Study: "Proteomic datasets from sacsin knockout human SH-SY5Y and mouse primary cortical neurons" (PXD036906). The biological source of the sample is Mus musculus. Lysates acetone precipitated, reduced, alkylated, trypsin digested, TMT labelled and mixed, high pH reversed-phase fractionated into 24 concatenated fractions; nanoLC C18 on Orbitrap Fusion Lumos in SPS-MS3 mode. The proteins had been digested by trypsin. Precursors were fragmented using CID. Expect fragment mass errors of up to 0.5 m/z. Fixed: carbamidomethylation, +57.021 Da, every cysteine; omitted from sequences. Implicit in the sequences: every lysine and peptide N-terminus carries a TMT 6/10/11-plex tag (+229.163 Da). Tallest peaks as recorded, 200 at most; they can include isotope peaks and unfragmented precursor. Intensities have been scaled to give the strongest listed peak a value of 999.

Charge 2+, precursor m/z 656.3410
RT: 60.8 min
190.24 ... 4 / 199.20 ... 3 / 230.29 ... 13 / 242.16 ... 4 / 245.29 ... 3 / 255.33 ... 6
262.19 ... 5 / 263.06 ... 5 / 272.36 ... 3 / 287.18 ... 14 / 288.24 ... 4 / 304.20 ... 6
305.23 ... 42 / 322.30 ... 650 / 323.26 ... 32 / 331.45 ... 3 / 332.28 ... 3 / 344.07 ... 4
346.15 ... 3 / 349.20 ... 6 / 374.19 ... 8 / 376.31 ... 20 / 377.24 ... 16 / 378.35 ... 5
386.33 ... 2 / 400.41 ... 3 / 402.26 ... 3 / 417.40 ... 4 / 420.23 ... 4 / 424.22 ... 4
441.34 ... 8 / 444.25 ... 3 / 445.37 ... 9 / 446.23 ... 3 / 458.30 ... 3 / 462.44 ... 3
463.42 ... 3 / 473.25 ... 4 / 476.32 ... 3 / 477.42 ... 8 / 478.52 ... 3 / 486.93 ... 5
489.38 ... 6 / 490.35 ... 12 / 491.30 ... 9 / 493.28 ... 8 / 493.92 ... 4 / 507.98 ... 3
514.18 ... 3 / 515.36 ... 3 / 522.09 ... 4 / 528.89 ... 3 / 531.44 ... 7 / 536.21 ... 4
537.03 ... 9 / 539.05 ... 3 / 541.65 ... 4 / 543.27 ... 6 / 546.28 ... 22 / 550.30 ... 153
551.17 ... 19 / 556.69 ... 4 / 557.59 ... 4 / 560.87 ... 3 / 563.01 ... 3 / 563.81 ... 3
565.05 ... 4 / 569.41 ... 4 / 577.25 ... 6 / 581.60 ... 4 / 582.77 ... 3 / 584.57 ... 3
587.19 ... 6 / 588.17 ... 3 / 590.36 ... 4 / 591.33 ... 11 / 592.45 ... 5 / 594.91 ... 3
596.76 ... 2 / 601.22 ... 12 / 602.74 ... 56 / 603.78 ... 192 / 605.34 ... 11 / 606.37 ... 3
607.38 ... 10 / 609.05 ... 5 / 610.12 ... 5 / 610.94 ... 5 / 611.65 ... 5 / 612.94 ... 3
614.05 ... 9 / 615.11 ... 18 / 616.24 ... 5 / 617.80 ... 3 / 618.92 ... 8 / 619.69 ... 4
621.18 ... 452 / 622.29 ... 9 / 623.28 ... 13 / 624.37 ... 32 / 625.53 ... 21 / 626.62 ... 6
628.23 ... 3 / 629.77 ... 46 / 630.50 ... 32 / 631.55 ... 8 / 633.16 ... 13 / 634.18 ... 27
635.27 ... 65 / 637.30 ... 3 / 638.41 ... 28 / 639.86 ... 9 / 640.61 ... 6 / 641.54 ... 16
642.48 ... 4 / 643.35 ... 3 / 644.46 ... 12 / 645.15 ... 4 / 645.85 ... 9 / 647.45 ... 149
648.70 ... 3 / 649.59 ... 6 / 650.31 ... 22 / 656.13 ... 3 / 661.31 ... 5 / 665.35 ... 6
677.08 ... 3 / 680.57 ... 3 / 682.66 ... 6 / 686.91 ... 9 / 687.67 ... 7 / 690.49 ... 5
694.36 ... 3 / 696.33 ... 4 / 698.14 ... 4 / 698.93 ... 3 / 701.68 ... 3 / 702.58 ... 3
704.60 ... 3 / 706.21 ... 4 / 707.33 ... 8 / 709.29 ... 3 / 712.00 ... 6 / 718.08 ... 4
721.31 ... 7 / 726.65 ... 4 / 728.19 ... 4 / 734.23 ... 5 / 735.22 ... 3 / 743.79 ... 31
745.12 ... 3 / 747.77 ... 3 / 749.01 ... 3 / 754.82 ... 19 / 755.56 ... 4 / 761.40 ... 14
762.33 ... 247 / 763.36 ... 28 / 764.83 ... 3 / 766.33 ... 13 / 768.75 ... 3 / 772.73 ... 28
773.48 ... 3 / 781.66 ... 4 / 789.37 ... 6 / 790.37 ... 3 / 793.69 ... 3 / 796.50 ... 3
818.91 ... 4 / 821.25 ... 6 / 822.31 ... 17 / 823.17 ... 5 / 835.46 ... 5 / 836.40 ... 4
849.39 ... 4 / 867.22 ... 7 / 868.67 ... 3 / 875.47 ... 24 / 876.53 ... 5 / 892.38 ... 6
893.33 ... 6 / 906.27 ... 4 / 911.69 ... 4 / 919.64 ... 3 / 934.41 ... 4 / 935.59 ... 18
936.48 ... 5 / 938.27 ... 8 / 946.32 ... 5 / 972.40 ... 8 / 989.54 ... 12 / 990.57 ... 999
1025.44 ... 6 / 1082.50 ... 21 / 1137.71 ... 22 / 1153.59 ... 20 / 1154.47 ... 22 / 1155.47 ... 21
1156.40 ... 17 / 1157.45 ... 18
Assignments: y2 = 322.30 | y4 = 550.30 | b4 = 546.28 | b6 = 762.33 | b7 = 875.47 | b8 = 990.57 | b9 = 1137.71 | y2-NH3 = 305.23 | y4 isotope = 551.17 | b6 isotope = 763.36 | b7 isotope = 876.53
Proposed peptide: GSATTDLDFR (secure)
Theoretical neutral mass: 1310.6669 Da | Share of listed intensity explained: 49% | Species: Mus musculus | Precursor neutral mass: 1310.667 Da | Residues whose order the peaks leave open: G1-T4, T5-D6